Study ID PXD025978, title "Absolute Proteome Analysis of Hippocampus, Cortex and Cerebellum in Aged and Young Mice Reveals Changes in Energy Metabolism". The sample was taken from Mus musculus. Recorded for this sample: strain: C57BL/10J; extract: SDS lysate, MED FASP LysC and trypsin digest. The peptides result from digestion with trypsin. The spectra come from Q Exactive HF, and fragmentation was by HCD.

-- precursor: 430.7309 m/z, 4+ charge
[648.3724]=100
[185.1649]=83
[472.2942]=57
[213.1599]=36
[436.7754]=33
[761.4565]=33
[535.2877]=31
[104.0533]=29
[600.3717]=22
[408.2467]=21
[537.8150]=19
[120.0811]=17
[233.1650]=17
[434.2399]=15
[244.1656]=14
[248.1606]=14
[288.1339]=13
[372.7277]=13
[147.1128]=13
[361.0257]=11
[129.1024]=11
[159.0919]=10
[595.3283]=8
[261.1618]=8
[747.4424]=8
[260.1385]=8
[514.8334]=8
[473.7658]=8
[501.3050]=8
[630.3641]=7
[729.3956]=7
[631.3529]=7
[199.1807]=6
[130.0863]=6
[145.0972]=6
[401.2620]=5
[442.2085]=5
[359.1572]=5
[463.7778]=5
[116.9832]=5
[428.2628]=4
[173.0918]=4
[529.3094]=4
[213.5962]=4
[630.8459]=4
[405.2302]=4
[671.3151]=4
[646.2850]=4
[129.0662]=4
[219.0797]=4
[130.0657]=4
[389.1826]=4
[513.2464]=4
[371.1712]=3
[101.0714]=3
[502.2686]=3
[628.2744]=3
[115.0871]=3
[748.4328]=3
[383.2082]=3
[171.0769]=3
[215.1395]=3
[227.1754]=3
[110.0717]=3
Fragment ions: 101.0714 immonium Q, 104.0533 immonium M, 129.1024 y(1)-H2O, 130.0863 y(1)-NH3, 147.1128 y(1), 159.0919 immonium W, 260.1385 a(2), 288.1339 b(2), 359.1572 internal TAAD, 371.1712 b(3)-H2O, 389.1826 b(3), 428.2628 y(7)-NH3 2+, 436.7754 y(7) 2+, 442.2085 b(4)-H2O, 463.7778 y(8)-NH3 2+, 472.2942 y(8) 2+, 513.2464 b(5)-H2O, 537.8150 y(9) 2+, 595.3283 y(10) 2+, 628.2744 b(6)-H2O, 630.8459 y(11) 2+, 646.2850 b(6)
Rank 1: TWTAADMAAQITRRK
Est. probability: 99%
Modifications: none; Precursor error: +3.4 ppm; Intensity explained: 31%; Bond coverage: 8 of 14; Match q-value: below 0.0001; Measured neutral mass: 1718.894 Da; Residues the ladder does not order: T1-W2, A9-R14